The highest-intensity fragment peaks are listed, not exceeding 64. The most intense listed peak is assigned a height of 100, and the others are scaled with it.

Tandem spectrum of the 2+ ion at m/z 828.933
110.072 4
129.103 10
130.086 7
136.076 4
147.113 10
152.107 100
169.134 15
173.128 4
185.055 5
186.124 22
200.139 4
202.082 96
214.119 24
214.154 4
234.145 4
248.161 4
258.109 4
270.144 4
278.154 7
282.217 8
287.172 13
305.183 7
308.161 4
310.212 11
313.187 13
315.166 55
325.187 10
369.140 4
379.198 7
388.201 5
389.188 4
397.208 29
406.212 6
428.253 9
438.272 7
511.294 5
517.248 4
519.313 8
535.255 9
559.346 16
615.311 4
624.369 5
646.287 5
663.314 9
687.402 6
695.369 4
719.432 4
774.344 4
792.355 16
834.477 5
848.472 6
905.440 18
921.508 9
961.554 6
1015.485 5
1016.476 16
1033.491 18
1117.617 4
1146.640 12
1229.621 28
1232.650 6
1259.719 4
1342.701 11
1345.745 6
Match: SNIIK[Crotonyl]QLEQEQMK
How sure: confident, 99%
Mods: crotonylation on K5 | Formula: C71H121N19O24S | Explained intensity: 54% | From protein: Large ribosomal subunit protein bL19 (rplS, P0A7K8) | Location: 2-14 | Protein's organism: Escherichia coli | Order taken from the database: S1-N2
Peak assignments:
* 129.103 = y1-H2O
* 130.086 = y1-NH3
* 147.113 = y1
* 185.055 = b2-NH3
* 202.082 = b2
* 258.109 = internal-EQ
* 278.154 = y2
* 282.217 = internal-IK[Crotonyl]-CO
* 287.172 = a3
* 310.212 = internal-IK[Crotonyl]
* 315.166 = b3
* 325.187 = internal-K[Crotonyl]Q
* 388.201 = y3-H2O
* 389.188 = y3-NH3
* 406.212 = y3
* 428.253 = b4
* 438.272 = internal-IK[Crotonyl]Q
* 517.248 = y8(2+)
* 535.255 = y4
* 615.311 = y9(2+)
* 624.369 = b5
* 646.287 = y5-NH3
* 663.314 = y5
* 774.344 = y6-H2O
* 792.355 = y6
* 905.440 = y7
* 1015.485 = y8-H2O
* 1016.476 = y8-NH3
* 1033.491 = y8
* 1229.621 = y9
* 1342.701 = y10

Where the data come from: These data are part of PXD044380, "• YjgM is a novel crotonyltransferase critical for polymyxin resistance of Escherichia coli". The sample comes from Escherichia coli. Recorded for this sample: material: whole-cell protein; genotype: wild type; extract: crotonyl-lysine peptide enrichment. Cleavage enzyme: trypsin. MS/MS on Q Exactive, fragmentation by HCD.